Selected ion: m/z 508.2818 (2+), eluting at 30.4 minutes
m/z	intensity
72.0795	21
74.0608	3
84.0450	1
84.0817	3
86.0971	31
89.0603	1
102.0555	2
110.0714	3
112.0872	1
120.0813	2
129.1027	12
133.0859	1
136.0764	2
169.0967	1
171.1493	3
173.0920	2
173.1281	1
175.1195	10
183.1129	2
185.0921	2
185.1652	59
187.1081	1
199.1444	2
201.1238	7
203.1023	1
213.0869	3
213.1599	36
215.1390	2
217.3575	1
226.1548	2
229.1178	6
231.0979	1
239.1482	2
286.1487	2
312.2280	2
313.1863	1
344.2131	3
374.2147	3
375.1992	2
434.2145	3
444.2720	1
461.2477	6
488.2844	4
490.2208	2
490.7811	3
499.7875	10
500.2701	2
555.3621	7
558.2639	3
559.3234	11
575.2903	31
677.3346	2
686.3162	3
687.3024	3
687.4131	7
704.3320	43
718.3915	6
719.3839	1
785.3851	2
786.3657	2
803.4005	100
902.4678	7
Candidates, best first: {"LVVENSAQR": "high, 99%"}
PTMs: none
Elemental formula: C42H74N14O15
Theoretical neutral mass: 1014.5458 Da
Intensity explained: 77%
Backbone bonds with an ion: 7 of 8
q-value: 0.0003
From protein: Coiled-coil domain-containing protein 22 (CCDC22, O60826)
Protein positions: 405-413
Observed mass: 1014.549 Da
Marked peaks:
mz,ion
72.0795,immonium V
84.0450,immonium E-H2O
86.0971,immonium L/I
102.0555,immonium E
112.0872,immonium R-NH3
171.1493,VV-CO internal
175.1195,y1
185.1652,a2
199.1444,VV internal
201.1238,VE-CO internal
213.1599,b2
229.1178,VE internal
286.1487,y2-NH3
312.2280,b3
374.2147,y3
461.2477,y4
558.2639,y5-NH3
575.2903,y5
686.3162,y6-H2O
687.3024,y6-NH3
704.3320,y6
785.3851,y7-H2O
803.4005,y7
902.4678,y8

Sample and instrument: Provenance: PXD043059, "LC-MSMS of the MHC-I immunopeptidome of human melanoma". The sample derives from Homo sapiens. Experimental condition: extract: MHC class I immunoprecipitated peptides. The peptides were analyzed without enzymatic digestion. Instrument used: orbitrap.